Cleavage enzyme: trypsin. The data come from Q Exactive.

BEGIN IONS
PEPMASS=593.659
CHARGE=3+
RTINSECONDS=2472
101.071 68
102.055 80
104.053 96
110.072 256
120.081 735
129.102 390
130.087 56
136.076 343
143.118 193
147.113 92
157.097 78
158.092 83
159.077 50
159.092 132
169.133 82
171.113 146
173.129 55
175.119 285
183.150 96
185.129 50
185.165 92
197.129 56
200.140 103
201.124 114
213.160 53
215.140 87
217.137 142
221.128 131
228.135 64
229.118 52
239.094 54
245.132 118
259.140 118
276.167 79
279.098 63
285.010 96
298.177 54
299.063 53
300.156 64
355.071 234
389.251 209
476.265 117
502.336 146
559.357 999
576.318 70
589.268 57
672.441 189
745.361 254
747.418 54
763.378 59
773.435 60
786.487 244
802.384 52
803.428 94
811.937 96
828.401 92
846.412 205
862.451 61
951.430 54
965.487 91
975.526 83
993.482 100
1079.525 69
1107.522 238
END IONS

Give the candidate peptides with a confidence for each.
GVYRPGDTFNIGLITR
Match probability: 0.99

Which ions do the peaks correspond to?
y5+ (559.357) | imm. F (120.081) | a2+ (129.102) | imm. Y (136.076) | y1+ (175.119) | b7+ (745.361) | y7+ (786.487) | b10+ (1107.522) | y3+ (389.251) | b8+ (846.412) | internal-IG-CO (143.118) | y6+ (672.441) | y4+ (502.336) | internal-IG (171.113) | y2-NH3+ (259.140) | b4+ (476.265) | internal-NI-CO (200.140) | b9+ (993.482) | y14++ (811.937) | y14-NH3++ (803.428) | b8-H2O+ (828.401) | a9+ (965.487) | internal-IT (215.140) | y1-NH3+ (158.092) | y2+ (276.167) | b2+ (157.097) | a10+ (1079.525) | internal-NI (228.135) | internal-IT-H2O (197.129)

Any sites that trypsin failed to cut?
None were missed.